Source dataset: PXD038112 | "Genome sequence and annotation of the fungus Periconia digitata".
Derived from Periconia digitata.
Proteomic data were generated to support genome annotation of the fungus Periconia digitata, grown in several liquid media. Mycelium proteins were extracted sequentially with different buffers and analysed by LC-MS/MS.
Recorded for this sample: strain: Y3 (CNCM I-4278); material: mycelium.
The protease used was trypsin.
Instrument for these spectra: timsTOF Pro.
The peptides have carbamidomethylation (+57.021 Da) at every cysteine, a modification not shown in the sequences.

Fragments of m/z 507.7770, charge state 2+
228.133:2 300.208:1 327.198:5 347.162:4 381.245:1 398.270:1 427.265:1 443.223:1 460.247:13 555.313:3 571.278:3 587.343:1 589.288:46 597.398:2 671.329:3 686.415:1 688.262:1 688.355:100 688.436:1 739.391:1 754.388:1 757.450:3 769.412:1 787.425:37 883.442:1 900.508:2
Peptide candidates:
1) GGLVVEIGDR, very high
Calculated monoisotopic mass: 1013.5506 Da | Precursor mass error: -10.9 ppm | Explained intensity: 92% | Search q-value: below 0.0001 | Source protein: ATP synthase subunit 5, mitochondrial (PDIGIT_LOCUS12720, A0A9W4XPI7) | Taxon: Periconia digitata | Residues the ladder does not order: G8-R10
Annotated peaks:
- 228.133: b3
- 327.198: b4
- 347.162: y3
- 443.223: y4-NH3
- 460.247: y4
- 555.313: b6
- 571.278: y5-H2O
- 589.288: y5
- 671.329: y6-NH3
- 688.355: y6
- 769.412: y7-H2O
- 787.425: y7
- 900.508: y8